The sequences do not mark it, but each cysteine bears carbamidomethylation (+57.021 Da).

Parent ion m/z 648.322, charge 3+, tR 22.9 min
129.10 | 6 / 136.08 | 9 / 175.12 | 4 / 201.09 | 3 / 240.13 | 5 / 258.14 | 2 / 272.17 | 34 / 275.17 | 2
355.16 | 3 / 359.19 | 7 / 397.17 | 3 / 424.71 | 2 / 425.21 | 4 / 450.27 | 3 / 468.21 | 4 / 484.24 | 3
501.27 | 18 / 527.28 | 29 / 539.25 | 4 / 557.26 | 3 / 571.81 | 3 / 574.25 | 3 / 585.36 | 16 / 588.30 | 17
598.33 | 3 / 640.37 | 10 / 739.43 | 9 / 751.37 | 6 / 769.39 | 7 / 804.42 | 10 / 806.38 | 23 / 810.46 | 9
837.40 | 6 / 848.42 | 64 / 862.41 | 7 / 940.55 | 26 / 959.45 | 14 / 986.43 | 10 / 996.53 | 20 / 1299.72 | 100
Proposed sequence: EKVGNLYYQPYSPEQK (99%)
Mods: none | Matched intensity: 32% | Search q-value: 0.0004 | Source protein: Cytochrome f (petA, P23577) | Precursor neutral mass: 1941.944 Da | Residues whose order the peaks leave open: E1-K2, V3-Y7, P13-E14, Q15-K16
Peak annotations:
129.10 | 6 y(1)-H2O / 136.08 | 9 imm(Y) / 175.12 | 4 unassigned / 201.09 | 3 unassigned / 240.13 | 5 b(2)-H2O / 258.14 | 2 b(2) / 272.17 | 34 unassigned / 275.17 | 2 y(2)
355.16 | 3 internal PEQ / 359.19 | 7 unassigned / 397.17 | 3 unassigned / 424.71 | 2 y(7)^2 / 425.21 | 4 unassigned / 450.27 | 3 unassigned / 468.21 | 4 unassigned / 484.24 | 3 b(8)^2
501.27 | 18 y(4) / 527.28 | 29 unassigned / 539.25 | 4 unassigned / 557.26 | 3 unassigned / 571.81 | 3 unassigned / 574.25 | 3 internal PYSPE / 585.36 | 16 unassigned / 588.30 | 17 y(5)
598.33 | 3 unassigned / 640.37 | 10 unassigned / 739.43 | 9 unassigned / 751.37 | 6 y(6) / 769.39 | 7 unassigned / 804.42 | 10 b(7) / 806.38 | 23 unassigned / 810.46 | 9 unassigned
837.40 | 6 unassigned / 848.42 | 64 y(7) / 862.41 | 7 unassigned / 940.55 | 26 unassigned / 959.45 | 14 y(8)-NH3 / 986.43 | 10 unassigned / 996.53 | 20 unassigned / 1299.72 | 100 unassigned
Probably mixed in: EAVDAAVIPAPDK (2+), giving b(2) 201.09, y(3) 359.19, y(5) 527.28, b(6) 557.26, y(6) 640.37, y(7) 739.43, y(8) 810.46, y(10) 996.53

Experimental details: Organism(s): Chlamydomonas reinhardtii. Recorded for this sample: material: cells, membrane-enriched pellet; treatment: UV-B; time: 16 h; medium: High Salt Medium. The protease used was trypsin. Note that the instrument was Q Exactive HF.